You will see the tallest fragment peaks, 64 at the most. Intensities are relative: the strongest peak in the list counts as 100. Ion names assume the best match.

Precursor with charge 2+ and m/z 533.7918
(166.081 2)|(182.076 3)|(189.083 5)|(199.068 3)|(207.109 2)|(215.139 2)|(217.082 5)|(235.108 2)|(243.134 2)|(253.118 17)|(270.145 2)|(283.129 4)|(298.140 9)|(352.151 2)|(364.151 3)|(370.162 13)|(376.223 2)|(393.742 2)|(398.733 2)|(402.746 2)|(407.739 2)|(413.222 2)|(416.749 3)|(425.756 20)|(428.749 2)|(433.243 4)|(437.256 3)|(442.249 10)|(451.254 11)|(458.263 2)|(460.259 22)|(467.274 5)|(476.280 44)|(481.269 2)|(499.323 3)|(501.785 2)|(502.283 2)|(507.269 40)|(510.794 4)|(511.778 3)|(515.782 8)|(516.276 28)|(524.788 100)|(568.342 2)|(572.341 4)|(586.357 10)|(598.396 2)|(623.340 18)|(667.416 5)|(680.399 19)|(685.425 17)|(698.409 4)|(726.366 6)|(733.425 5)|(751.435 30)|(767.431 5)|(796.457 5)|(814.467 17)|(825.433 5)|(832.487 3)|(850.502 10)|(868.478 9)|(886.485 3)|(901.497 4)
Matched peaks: {"217.082": "b2", "235.108": "y2-H2O", "253.118": "y2", "298.140": "b3-H2O", "364.151": "y3-H2O", "376.223": "y6 2+", "398.733": "b7-H2O 2+", "407.739": "b7 2+", "416.749": "y7-H2O 2+", "425.756": "y7 2+", "442.249": "b8-H2O 2+", "451.254": "b8 2+", "458.263": "internal-KIES", "467.274": "y8-H2O 2+", "476.280": "y8 2+", "499.323": "internal-KKIE", "524.788": "parent-H2O 2+", "572.341": "b5", "623.340": "y5", "667.416": "b6-H2O", "685.425": "b6", "733.425": "y6-H2O", "751.435": "y6", "796.457": "b7-H2O", "814.467": "b7", "832.487": "y7-H2O", "850.502": "y7", "901.497": "b8"}
Match: DTVKKIESF
Confidence: confident, 99%
Mods: none
Elemental formula: C48H79N11O16
Error: -1.5 ppm
Explained intensity: 61%
Cleavages seen: 8 of 8
Source protein: E3 SUMO-protein ligase RanBP2 (RANBP2, P49792)
Organism: Homo sapiens
Precursor neutral mass: 1065.569 Da
Order taken from the database: none
Probable second peptide in the scan: EIVKEVSTY, charge 2, m/z 534.28; its peaks: b2 243.134, y2 283.129, y3 370.162, b6 698.409, y6 726.366, y7 825.433, b8 886.485

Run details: The material is from Homo sapiens. Recorded for this sample: material: peripheral blood mononuclear cells; clinical group: acute myeloid leukemia; extract: HLA-bound peptides (immunoprecipitation). Was there a digestion step? No, the peptides were measured without protease treatment. The experiment used CID for fragmentation.